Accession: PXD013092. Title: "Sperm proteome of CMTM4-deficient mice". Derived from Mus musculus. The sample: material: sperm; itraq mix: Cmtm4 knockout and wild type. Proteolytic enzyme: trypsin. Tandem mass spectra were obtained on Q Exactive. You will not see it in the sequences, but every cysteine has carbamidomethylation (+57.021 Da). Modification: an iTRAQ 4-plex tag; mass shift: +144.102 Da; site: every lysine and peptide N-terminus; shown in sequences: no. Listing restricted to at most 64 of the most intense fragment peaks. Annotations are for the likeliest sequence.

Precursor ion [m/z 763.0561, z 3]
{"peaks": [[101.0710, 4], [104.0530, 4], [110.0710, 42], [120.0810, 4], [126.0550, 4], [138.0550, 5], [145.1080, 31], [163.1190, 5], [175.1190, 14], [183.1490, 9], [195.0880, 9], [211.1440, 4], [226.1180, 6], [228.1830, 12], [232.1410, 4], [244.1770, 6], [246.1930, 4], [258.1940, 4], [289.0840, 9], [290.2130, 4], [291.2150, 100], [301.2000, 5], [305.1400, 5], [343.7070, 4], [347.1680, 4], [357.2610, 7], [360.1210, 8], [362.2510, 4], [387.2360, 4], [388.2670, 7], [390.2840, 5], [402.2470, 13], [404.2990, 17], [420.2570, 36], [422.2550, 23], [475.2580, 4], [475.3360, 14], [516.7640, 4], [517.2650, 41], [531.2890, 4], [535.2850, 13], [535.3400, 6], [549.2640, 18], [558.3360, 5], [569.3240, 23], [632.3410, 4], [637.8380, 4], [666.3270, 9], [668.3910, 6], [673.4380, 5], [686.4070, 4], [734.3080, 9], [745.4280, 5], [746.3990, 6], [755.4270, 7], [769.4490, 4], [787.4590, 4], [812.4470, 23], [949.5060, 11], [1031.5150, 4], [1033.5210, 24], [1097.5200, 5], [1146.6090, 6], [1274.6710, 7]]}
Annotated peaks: [(291.2150, "y1 +K"), (422.2550, "y2 +M"), (569.3240, "y3 +F"), (668.3910, "y4 +V"), (755.4270, "y5 +S"), (812.4470, "y6 +G"), (949.5060, "y7 +H"), (475.2580, "y7++"), (1097.5200, "b7"), (549.2640, "b7++"), (686.4070, "b4-CH4SO"), (787.4590, "b5-CH4SO"), (1033.5210, "b7-CH4SO"), (1146.6090, "b8-CH4SO"), (1274.6710, "b9-CH4SO"), (101.0710, "immonium Q"), (104.0530, "immonium M"), (110.0710, "immonium H"), (120.0810, "immonium F"), (145.1080, "intact tag")]
Proposed sequence: M[+15.9949]KGETMDLQHGSVFMK
Confidence in the match: 0.70
Lower-ranked matches: MKGETM[+15.9949]DLQHGSVFMK (prob. 0.30)
Protein: L-lactate dehydrogenase (Ldhal6b, Q8BVP2) | Position in protein: 108-123